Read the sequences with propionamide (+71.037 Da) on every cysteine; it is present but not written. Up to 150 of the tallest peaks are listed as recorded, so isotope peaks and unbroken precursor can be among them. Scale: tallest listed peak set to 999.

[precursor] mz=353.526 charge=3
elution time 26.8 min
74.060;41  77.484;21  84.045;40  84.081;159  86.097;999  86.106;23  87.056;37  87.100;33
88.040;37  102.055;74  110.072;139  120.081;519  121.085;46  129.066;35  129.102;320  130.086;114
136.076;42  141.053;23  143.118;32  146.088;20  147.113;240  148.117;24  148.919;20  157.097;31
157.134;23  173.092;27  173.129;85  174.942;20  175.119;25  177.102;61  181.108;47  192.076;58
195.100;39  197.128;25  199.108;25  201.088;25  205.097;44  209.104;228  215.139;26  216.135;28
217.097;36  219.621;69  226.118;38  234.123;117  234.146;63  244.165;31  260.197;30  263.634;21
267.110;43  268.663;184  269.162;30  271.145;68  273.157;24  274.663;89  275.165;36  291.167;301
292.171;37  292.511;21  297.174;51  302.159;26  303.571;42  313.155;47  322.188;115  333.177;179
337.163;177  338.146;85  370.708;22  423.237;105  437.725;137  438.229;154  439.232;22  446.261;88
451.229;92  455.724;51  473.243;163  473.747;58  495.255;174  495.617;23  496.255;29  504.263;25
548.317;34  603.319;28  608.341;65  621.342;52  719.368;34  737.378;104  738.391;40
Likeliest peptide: AHLETTKMK (moderate)
Observed mass: 1057.556 Da
Marked peaks:
mz,ion
74.06,y1(2+)
84.05,Imm-E-18
84.08,Imm-K-17
86.10,Imm-L/I
87.10,Imm-L/I iso1
102.06,Imm-E
110.07,Imm-H
129.10,y1-18
130.09,y1-17
147.11,y1
148.12,y1 iso1
181.11,a2
209.10,b2
226.12,b4(2+)
322.19,b3
423.24,a4
451.23,b4
608.34,y5
719.37,y6-18
737.38,y6

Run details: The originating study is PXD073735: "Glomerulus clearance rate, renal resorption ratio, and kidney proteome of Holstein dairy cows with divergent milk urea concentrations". The sample originates from Bos taurus. Sample conditions: strain: German Holstein; material: kidney cortex and medulla; medium: total mixed ration, 15% crude protein. Peptides were generated by digestion with trypsin. These spectra were measured on Q Exactive HF.